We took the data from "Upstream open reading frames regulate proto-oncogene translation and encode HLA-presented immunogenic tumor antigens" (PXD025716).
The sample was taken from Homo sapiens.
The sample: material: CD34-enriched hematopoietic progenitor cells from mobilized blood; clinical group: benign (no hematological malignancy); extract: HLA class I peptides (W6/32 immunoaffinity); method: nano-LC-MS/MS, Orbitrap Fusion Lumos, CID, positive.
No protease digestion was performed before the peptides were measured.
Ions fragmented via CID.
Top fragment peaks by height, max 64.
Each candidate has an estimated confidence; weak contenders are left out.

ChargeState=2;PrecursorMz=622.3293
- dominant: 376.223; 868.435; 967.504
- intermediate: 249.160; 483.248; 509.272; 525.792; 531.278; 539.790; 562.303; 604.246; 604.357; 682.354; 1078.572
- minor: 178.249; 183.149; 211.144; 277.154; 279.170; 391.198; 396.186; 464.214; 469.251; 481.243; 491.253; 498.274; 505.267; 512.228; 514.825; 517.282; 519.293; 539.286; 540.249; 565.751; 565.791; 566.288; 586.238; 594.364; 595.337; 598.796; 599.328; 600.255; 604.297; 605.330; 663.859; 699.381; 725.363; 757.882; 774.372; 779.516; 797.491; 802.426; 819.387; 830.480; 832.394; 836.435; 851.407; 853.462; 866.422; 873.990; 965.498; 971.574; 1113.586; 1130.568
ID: IYNKYWPLF
Match probability: 0.99
Also possible: none
Mods: none
Theoretical neutral mass: 1242.6437 Da
Cleavages seen: 8 of 8
Source protein: Leptin receptor overlapping transcript-like 1 (LEPROTL1, O95214)
Organism: Homo sapiens
Observed mass: 1242.644 Da
Residues the ladder does not order: none
Fragment annotation:
m/z 183.149: internal PL-CO
m/z 211.144: internal PL
m/z 249.160: a(2)
m/z 277.154: b(2)
m/z 279.170: y(2)
m/z 376.223: y(3)
m/z 391.198: b(3)
m/z 483.248: b(7)²⁺
m/z 519.293: b(4)
m/z 531.278: b(8)-NH3²⁺
m/z 539.790: b(8)²⁺
m/z 562.303: y(4)
m/z 565.791: y(8)²⁺
m/z 566.288: y(8)²⁺ 13C
m/z 682.354: b(5)
m/z 725.363: y(5)
m/z 836.435: y(6)-NH3
m/z 851.407: b(6)-NH3
m/z 853.462: y(6)
m/z 868.435: b(6)
m/z 967.504: y(7)
m/z 1078.572: b(8)
m/z 1130.568: y(8)